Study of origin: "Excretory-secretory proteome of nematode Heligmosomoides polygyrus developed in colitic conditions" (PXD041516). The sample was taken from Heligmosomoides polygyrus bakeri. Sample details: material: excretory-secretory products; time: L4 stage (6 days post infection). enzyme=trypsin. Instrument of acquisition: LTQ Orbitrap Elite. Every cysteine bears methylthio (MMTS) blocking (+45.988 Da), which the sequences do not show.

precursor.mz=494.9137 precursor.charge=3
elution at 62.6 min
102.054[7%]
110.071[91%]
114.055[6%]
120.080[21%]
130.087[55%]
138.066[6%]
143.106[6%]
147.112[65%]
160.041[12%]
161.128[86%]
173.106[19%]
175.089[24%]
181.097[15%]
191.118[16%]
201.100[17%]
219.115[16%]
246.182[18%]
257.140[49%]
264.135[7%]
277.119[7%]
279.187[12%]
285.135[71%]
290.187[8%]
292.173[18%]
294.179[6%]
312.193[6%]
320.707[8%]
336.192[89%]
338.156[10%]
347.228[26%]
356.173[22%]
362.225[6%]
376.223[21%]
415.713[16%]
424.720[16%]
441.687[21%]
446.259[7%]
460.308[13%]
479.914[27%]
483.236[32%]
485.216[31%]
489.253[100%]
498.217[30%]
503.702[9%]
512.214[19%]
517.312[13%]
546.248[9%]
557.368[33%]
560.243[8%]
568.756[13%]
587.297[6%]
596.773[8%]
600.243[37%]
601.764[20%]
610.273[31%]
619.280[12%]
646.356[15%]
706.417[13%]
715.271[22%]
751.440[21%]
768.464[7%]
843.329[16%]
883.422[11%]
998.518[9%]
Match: HFAEDDQT[-18.0106]PLTVK [probable]
Modified residues: dehydration on T8 | Precursor mass error: +2.8 ppm | Neutral mass: 1481.719 Da | Residues whose order the peaks leave open: H1-F2
Fragment annotation:
* 102.054 = immonium E
* 110.071 = immonium H
* 120.080 = immonium F
* 130.087 = y_1-NH3
* 147.112 = y_1
* 181.097 = int. T[-18.0106]P
* 191.118 = int. FA-CO
* 219.115 = int. FA
* 246.182 = y_2
* 257.140 = a_2
* 279.187 = y_5++
* 285.135 = b_2
* 312.193 = y_6-NH3++
* 320.707 = y_6++
* 347.228 = y_3
* 356.173 = b_3
* 376.223 = y_7-NH3++
* 485.216 = b_4
* 503.702 = b_9-NH3++
* 512.214 = b_9++
* 557.368 = y_5
* 560.243 = b_10-NH3++
* 568.756 = b_10++
* 600.243 = b_5
* 610.273 = b_11-H2O++
* 619.280 = b_11++
* 715.271 = b_6
* 751.440 = y_7-NH3
* 768.464 = y_7
* 843.329 = b_7
* 998.518 = y_9